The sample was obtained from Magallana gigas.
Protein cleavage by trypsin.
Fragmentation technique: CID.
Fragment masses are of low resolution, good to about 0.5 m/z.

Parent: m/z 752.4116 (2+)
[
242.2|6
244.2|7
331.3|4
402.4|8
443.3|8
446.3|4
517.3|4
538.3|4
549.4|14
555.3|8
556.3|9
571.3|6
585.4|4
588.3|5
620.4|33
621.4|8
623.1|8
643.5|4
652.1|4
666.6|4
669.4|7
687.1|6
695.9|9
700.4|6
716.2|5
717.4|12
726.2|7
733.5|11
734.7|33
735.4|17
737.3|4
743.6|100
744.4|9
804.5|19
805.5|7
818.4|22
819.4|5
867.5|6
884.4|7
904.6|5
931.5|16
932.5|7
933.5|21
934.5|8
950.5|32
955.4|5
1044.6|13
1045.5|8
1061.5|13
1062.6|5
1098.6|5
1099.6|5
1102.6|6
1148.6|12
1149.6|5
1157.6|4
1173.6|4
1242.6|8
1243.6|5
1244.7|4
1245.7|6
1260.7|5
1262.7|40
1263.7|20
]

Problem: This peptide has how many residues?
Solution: 14 residues.

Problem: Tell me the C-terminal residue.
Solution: K, that is, lysine.

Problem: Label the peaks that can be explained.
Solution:
y3 331.3
y4 402.4
b4 443.3
y5 549.4
b5 571.3
y6 620.4
y6 iso1 621.4
y12-H2O++ 623.1
y13++ 695.9
b6 700.4
y7 733.5
precursor-H2O++ 743.6
y8 804.5
y8 iso1 805.5
b8-NH3 867.5
b8 884.4
y9 933.5
y9 iso1 934.5
b9 955.4
y10-NH3 1044.6
y10-NH3 iso1 1045.5
y10 1061.5
y10 iso1 1062.6
b10 1102.6
y11 1148.6
y11 iso1 1149.6
b11 1173.6
y12-NH3 1245.7
y12 1262.7
y12 iso1 1263.7

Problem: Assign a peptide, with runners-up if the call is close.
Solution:
1. LQNSQEAIAFAALK	99%

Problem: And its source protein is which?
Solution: Uncharacterized protein (A0A8W8LN59), residues 120 to 133.

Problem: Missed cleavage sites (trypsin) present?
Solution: Zero.

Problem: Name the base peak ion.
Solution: m/z 743.6 is precursor-H2O++: the whole peptide after loss of water.